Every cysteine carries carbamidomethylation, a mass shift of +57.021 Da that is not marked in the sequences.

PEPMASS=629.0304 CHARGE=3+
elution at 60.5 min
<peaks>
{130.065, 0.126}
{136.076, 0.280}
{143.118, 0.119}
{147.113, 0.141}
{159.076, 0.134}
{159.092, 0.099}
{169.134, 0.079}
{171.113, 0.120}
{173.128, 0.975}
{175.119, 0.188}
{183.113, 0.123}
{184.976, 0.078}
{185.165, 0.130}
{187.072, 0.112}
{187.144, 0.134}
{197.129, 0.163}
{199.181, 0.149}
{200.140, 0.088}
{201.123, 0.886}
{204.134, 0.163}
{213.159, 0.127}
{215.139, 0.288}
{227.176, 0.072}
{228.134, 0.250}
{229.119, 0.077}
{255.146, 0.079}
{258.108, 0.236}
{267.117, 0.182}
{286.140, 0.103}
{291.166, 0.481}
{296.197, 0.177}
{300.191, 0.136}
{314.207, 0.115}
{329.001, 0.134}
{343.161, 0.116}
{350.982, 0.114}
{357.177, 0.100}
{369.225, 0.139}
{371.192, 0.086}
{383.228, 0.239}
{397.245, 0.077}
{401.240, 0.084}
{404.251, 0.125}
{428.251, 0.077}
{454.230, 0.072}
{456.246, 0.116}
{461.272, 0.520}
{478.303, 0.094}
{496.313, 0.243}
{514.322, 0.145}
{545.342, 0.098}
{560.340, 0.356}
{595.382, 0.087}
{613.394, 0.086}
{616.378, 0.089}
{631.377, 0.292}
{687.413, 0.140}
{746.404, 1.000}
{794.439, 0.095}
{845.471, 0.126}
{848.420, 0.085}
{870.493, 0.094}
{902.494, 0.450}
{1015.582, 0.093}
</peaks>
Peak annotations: y1 147.113, y2 204.134, y3 291.166, y4 404.251, y5 461.272, y6 560.340, y7 631.377, y8 746.404, y9 845.471, y10 902.494, y11 1015.582, b2 201.123, b3 300.191, b4 401.240, b5 514.322, b6 613.394, b8 870.493, b2-H2O 183.113, b4-H2O 383.228, b5-H2O 496.313, b6-H2O 595.382, a2 173.128, int LG-CO 143.118, int N(deam)A-CO 159.076, int LG 171.113, int LV-CO 185.165, int N(deam)A 187.072, int TL-CO 187.144, int TL-H2O 197.129, int VQ-CO 200.140, int LV 213.159, int TL 215.139, int VQ 228.134, int QE 258.108, int VN(deam)A 286.140, int LVT-H2O 296.197, int LVT 314.207, int GVN(deam)A 343.161, int VQE 357.177, int QEL 371.192
Candidate: SLVTLVQELGVN(deam)AVGISGK
Reliability: confident
Modifications: deamidation on N12
Precursor error: +6.7 ppm
Bond coverage: 16 of 18
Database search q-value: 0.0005
Neutral mass: 1884.069 Da

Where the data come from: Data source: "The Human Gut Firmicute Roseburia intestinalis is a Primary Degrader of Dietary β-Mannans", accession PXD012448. The material is from Roseburia intestinalis L1-82. The study asks how the gut Firmicute Roseburia intestinalis degrades dietary β-mannans. Cultures grown on YCFA with glucose or acetylated galactoglucomannan (AcGGM) as sole carbon source were compared by label-free proteomics of gel-fractionated proteins. Recorded for this sample: strain: L1-82; genome: PRJNA30005; medium: YCFA with 0.5% glucose; time: mid-exponential phase. The enzyme used for digestion was trypsin. Fragmentation: HCD; instrument: Q Exactive.